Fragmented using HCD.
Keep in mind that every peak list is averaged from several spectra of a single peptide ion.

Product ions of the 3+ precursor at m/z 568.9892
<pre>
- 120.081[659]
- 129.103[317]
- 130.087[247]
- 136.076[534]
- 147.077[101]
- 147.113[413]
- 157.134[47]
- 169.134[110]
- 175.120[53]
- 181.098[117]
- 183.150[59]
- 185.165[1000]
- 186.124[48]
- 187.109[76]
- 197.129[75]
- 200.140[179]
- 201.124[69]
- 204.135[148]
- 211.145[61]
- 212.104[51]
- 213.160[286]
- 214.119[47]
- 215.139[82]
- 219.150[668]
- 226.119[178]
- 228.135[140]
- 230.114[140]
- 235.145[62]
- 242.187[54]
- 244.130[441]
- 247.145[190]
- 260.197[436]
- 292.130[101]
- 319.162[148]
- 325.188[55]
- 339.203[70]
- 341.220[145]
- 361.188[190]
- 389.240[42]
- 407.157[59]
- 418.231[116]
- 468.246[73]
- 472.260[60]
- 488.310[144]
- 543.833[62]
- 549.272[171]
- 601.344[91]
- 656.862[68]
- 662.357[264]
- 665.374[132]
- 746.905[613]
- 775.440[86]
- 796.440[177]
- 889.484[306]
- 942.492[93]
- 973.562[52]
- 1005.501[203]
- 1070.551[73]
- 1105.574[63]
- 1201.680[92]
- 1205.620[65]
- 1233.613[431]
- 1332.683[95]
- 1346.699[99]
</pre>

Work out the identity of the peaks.
129.103 = y1-H2O | 130.087 = y1-NH3 | 136.076 = imm(Y) | 147.113 = y1 | 185.165 = a2 | 213.160 = b2 | 242.187 = y2-H2O | 260.197 = y2 | 389.240 = y3 | 407.157 = int YQD | 488.310 = y4 | 543.833 = y9 2+ | 601.344 = y10 2+ | 656.862 = y11-NH3 2+ | 665.374 = y11 2+ | 746.905 = y12 2+ | 796.440 = y13 2+ | 973.562 = y8 | 1201.680 = y10

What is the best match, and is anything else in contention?
IVYQDLTRLDVEIK (confidence 99%)

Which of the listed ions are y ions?
y1, y2, y3, y4, y8, y9, y10, y11, y12 and y13.

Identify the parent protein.
2,3-bisphosphoglycerate-independent phosphoglycerate mutase (gpmI, P37689), residues 76 to 89.